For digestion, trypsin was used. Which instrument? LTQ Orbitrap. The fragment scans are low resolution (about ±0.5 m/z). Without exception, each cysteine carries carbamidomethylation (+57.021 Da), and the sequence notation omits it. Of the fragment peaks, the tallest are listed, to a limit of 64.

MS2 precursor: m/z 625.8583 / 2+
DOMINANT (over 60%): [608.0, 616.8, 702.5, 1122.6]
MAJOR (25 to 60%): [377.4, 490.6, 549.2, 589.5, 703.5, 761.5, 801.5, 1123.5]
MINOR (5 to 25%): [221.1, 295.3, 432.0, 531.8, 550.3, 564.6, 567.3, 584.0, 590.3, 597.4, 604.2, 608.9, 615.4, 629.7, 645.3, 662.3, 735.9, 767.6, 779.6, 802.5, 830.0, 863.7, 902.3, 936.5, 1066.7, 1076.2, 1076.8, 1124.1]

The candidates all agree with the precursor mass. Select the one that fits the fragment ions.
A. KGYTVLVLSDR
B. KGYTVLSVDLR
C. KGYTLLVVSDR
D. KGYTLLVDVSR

A
The matched b and y ions number 12 for A, 9 for B, 5 for C and 4 for D.

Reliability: 99%
Peak annotations: y5++ = 295.3; y3 = 377.4; b4-H2O = 432.0; y4 = 490.6; b5 = 549.2; y5 = 589.5; y5 13C = 590.3; parent-H2O++ = 616.8; b6-NH3 = 645.3; b6 = 662.3; y6 = 702.5; y6 13C = 703.5; b7 = 761.5; y7 = 801.5; y7 13C = 802.5; b10 = 1076.8; y10 = 1122.6; y10 13C = 1123.5